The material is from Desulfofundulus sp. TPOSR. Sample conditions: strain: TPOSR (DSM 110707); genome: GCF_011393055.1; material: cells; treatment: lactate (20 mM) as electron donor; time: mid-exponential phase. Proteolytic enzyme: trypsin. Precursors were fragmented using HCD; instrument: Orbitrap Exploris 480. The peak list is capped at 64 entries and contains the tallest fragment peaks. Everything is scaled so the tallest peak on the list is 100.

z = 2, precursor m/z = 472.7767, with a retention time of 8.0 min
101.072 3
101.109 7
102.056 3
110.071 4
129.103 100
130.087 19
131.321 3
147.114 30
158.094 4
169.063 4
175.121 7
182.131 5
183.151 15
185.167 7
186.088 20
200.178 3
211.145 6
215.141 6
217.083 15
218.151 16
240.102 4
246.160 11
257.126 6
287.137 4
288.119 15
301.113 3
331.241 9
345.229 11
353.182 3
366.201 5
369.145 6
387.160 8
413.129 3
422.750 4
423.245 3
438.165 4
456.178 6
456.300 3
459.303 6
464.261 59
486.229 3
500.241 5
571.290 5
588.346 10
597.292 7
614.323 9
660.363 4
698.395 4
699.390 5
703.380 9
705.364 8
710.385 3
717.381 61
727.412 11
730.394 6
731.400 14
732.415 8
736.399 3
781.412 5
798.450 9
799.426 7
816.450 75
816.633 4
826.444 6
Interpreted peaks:
- 129.10: y1-H2O
- 816.45: y7
- 717.38: y6
- 464.26: precursor-NH3++
- 147.11: y1
- 130.09: y1-NH3
- 218.15: y2
- 727.41: b6
- 588.35: y5
- 331.24: y3
- 614.32: b5
- 798.45: b7
- 597.29: b5-NH3
- 101.11: a1
- 799.43: y7-NH3
- 459.30: y4
- 211.15: b2-NH3
- 500.24: int EEQL
- 781.41: b7-NH3
- 200.18: a2
- 102.06: E immonium
- 710.39: b6-NH3
- 101.07: Q immonium
ID: KVEEQLAK
P(correct): 0.99
Modifications: none
Theoretical neutral mass: 943.5338 Da
Precursor mass error: +5.3 ppm
Intensity explained: 63%
Neutral mass: 943.539 Da
Specificity: one end was not made by the enzyme